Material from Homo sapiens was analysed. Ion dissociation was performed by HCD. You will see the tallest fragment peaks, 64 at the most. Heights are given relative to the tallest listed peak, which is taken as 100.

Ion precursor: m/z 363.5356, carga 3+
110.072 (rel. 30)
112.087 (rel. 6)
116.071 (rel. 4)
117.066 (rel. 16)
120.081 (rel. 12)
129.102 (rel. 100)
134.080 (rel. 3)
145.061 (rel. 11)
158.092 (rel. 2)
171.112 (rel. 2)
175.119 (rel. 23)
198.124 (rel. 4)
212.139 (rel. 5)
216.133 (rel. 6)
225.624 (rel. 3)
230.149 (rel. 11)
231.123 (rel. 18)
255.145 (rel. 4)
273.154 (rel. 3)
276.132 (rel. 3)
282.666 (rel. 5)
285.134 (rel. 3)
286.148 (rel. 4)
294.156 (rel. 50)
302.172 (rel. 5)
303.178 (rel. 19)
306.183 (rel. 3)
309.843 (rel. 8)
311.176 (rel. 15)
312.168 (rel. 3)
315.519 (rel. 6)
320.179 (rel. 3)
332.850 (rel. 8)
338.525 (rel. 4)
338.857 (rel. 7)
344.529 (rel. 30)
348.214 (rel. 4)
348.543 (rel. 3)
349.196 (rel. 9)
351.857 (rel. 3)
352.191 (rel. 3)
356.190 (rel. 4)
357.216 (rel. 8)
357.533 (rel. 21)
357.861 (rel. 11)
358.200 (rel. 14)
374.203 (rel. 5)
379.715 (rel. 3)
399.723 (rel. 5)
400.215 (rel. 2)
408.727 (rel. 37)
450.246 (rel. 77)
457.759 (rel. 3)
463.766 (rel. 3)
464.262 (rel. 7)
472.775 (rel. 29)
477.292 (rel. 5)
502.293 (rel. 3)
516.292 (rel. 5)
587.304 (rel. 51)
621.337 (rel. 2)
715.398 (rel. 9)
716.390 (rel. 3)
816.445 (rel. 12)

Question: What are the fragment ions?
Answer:
ion	m/z
y1	175.119
y2	303.178
y3	450.246
y3++	225.624
y4	587.304
y4++	294.156
y5	715.398
y5++	358.200
y6	816.445
y6++	408.727
y7++	472.775
y7+++	315.519
y8++	516.292
y8+++	344.529
b2	145.061
b3	273.154
b4	374.203
b5	502.293
b6++	320.179
y1-NH3	158.092
y2-NH3	286.148
y6-H2O++	399.723
y6-NH3++	400.215
y7-H2O++	463.766
y7-NH3++	464.262
b3-H2O	255.145
b4-H2O	356.190
b6-H2O++	311.176
a2	117.066
parent-H2O+++	357.533
parent-NH3+++	357.861
internal SK-H2O	198.124
internal KT-H2O	212.139
internal SK	216.133
internal KT	230.149
internal FQ	276.132
internal HF	285.134
imm H	110.072
imm R-NH3	112.087
imm F	120.081

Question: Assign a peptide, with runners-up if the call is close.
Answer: GSKTKHFQR - almost certain, 99%